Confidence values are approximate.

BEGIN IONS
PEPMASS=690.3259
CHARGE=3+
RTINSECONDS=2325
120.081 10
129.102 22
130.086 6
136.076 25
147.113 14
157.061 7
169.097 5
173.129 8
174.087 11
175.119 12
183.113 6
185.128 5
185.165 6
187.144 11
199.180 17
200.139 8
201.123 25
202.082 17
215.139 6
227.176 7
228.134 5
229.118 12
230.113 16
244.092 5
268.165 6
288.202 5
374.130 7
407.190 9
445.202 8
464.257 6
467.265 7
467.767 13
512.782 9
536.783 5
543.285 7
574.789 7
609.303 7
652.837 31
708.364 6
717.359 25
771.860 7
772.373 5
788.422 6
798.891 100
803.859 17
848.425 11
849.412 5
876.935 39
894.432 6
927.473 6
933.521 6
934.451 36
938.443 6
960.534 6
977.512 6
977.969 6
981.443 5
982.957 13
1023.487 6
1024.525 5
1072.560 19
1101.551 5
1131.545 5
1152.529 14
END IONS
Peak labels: {"136.076": "Y immonium", "174.087": "a2", "175.119": "y1", "185.128": "internal-AI", "202.082": "b2", "228.134": "internal-GVA", "374.130": "b4", "574.789": "y11^2", "652.837": "y13^2", "717.359": "y14^2", "798.891": "y15^2", "848.425": "y16^2", "876.935": "y17^2", "934.451": "y18^2", "977.969": "y19^2", "1131.545": "y11-NH3"}
Shortlist:
1. NSDGVYEGVAIGGDRYPGSR - fairly high
Theoretical neutral mass: 2067.9610 Da | Precursor error: -2.5 ppm | Matched intensity: 45% | Backbone bonds with an ion: 9 of 19 | Measured neutral mass: 2067.956 Da

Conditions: Protein cleavage by trypsin. Fragmentation type: HCD.